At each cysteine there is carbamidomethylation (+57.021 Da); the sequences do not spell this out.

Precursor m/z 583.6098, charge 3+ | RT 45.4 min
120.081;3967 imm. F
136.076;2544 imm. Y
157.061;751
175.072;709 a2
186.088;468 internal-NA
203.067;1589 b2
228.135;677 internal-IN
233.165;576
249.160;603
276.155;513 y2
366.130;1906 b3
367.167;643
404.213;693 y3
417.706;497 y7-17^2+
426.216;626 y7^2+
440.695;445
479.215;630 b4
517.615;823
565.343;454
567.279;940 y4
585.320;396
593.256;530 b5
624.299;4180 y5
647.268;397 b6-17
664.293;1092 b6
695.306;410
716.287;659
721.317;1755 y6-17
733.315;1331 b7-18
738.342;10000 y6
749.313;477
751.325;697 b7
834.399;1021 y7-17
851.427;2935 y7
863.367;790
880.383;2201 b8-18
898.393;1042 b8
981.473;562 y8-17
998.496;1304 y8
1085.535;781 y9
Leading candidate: SDYINASFINGYQEK [0.99]
PTMs: none | Molecular formula: C78H113N19O27 | Calculated mass: 1747.8053 Da | Precursor mass error: +1.3 ppm | Bonds covered: 12 of 14 | Protein: Receptor-type tyrosine-protein phosphatase alpha (PTPRA, P18433) | Organism: Homo sapiens | Precursor neutral mass: 1747.808 Da

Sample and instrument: Species sampled: Homo sapiens. The fragments were produced by HCD.